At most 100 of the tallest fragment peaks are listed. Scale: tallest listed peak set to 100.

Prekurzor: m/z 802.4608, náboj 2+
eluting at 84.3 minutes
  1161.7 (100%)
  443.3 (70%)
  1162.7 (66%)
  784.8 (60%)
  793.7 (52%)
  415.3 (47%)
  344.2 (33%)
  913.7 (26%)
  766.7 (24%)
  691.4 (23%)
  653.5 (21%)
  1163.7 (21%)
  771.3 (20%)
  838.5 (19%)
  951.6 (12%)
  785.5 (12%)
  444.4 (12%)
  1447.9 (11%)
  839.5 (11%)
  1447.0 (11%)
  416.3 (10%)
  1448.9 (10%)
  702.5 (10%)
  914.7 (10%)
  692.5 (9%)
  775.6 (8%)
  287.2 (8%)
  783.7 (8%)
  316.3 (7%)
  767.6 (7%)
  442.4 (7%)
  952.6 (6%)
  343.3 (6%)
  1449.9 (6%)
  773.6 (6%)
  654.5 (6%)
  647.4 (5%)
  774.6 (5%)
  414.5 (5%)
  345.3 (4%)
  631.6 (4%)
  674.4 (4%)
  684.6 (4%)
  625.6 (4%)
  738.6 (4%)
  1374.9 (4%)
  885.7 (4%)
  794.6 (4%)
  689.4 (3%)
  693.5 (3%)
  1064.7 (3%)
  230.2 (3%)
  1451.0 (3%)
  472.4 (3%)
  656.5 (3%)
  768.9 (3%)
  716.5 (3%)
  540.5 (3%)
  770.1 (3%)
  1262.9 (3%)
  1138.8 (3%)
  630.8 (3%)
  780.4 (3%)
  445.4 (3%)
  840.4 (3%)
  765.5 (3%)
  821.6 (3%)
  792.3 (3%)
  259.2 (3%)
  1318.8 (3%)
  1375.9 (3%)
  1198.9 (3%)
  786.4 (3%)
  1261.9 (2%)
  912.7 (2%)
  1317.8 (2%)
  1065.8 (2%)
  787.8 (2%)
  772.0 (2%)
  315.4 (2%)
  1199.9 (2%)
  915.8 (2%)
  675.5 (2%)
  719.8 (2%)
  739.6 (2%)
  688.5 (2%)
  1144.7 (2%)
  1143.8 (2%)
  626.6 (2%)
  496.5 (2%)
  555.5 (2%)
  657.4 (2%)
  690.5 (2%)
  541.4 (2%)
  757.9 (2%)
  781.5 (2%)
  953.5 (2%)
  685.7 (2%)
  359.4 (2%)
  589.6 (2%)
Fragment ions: 691.4 -> y6 | 838.5 -> y7 | 951.6 -> y8 | 1064.7 -> y9 | 1161.7 -> y10 | 1317.8 -> y12 | 287.2 -> b1 | 344.2 -> b2 | 443.3 -> b3 | 540.5 -> b4 | 653.5 -> b5 | 766.7 -> b6 | 913.7 -> b7 | 1138.8 -> b9 | 674.4 -> y6-17 | 259.2 -> a1 | 316.3 -> a2 | 415.3 -> a3 | 625.6 -> a5 | 885.7 -> a7 | 793.7 -> precursor-18^2+ | 444.4 -> b3 M+1 | 654.5 -> b5 M+1 | 675.5 -> y6-17 M+1 | 692.5 -> y6 M+1 | 767.6 -> b6 M+1 | 839.5 -> y7 M+1 | 914.7 -> b7 M+1 | 952.6 -> y8 M+1 | 1065.8 -> y9 M+1 | 1162.7 -> y10 M+1
Putative peptide: [TMT6plex]-GGVPIIFPQFSGR - almost certain, 99%
Mods: a TMT 6/10/11-plex tag on the N-terminus | Molecular formula: C73[13C]4H119N18[15N]O18 | Intensity explained: 63% | Backbone bonds with an ion: 8 of 12 | From protein: Putative glucose-6-phosphate 1-epimerase (Synpcc7942_0846, Q31PZ2) | Position in protein: 55-67 | Order taken from the database: P8-Q9, F10-R13

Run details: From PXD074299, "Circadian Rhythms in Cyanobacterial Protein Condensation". Origin (species): Synechococcus elongatus PCC 7942 = FACHB-805. Recorded for this sample: strain: PCC 7942; time: dusk; extract: insoluble pellet fraction. Cleaved with trypsin. Instrument: Orbitrap Fusion Lumos, CID. Fragment masses are of low resolution, good to about 0.5 m/z.